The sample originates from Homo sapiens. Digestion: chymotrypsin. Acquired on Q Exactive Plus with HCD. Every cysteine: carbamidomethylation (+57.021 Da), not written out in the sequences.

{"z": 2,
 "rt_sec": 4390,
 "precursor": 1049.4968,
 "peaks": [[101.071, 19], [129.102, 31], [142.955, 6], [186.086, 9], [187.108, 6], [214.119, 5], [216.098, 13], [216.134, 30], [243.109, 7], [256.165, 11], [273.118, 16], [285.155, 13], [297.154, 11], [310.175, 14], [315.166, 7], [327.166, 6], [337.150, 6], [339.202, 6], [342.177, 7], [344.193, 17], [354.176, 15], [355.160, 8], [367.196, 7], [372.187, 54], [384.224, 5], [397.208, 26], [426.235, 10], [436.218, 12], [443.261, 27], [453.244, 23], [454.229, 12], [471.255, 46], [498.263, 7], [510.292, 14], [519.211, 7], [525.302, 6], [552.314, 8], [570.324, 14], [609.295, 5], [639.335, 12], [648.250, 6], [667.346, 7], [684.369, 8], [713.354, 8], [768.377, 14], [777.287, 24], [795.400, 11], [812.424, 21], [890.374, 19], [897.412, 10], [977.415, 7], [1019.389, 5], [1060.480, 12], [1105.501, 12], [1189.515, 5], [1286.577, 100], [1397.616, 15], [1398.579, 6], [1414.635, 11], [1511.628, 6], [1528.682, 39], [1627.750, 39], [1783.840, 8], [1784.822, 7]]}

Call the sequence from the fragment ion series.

The precursor, m/z 1049.4968 with charge state 2+, has neutral mass 2096.979 Da.

Stepping through the y ions from the C-terminus, beginning from water plus a proton (19.018):
y2 310.175: +291.157 = a gap consistent with K + Y
y3 397.208: +87.033 = S
y4 510.292: +113.084 = L/I
y5 639.335: +129.043 = E
y6 768.377: +129.042 = E
y7 897.412: +129.035 = E
y8 1060.480: +163.068 = Y
y9 1189.515: +129.035 = E
y10 1286.577: +97.062 = P
y11 1414.635: +128.058 = Q
y12 1528.682: +114.047 = N
y13 1627.750: +99.068 = V
y? 1783.840: +156.090 = a gap consistent with R, or G + V
Delta (MH+ - last y): 314.15 = a gap consistent with Q + W

b series from the N-terminal end, starting value H+ (1.007):
b2 187.108: +186.101 = a gap consistent with S + V
b3 315.166: +128.058 = Q
b4 372.187: +57.021 = G
b5 471.255: +99.068 = V
b6 570.324: +99.069 = V
b7 684.369: +114.045 = N
b8 812.424: +128.055 = Q

Together the steps give {186.101}QGVVNQPEYEEELS{291.157}, with each open stretch written as its mass. Mass does not tell L from I, so L stands for either.

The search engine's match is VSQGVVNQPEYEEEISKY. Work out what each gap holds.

186.101: VS, 186.100 by calculation
291.157: KY, 291.158 by calculation
Its calculated mass is 2096.990 Da, and the precursor gives 2096.979.

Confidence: 99%
Marked peaks: y10 = 1286.58 | b4 = 372.19 | b5 = 471.26 | y12 = 1528.68 | y13 = 1627.75 | int SK = 216.13 | a5 = 443.26 | y3 = 397.21 | b5-H2O = 453.24 | b8 = 812.42 | imm(Q) = 101.07 | a4 = 344.19 | int SQG = 273.12 | y11-NH3 = 1397.62 | b4-H2O = 354.18 | b6 = 570.32 | y4 = 510.29 | y6 = 768.38 | y2 = 310.18 | int SQ = 216.10 | int QGV = 285.16 | b5-NH3 = 454.23 | y8 = 1060.48 | y5 = 639.34 | int GVV = 256.17 | y11 = 1414.64 | b3-H2O = 297.15 | b8-NH3 = 795.40 | y7 = 897.41 | int QG = 186.09 | b7 = 684.37 | y15 = 1783.84 | b4-NH3 = 355.16 | b6-H2O = 552.31 | int NQ = 243.11 | b7-NH3 = 667.35 | int PEYE = 519.21 | b3 = 315.17 | int VNQ = 342.18 | b2 = 187.11 | int PEYEE = 648.25 | int VN = 214.12 | y9 = 1189.52 | int QGVV = 384.22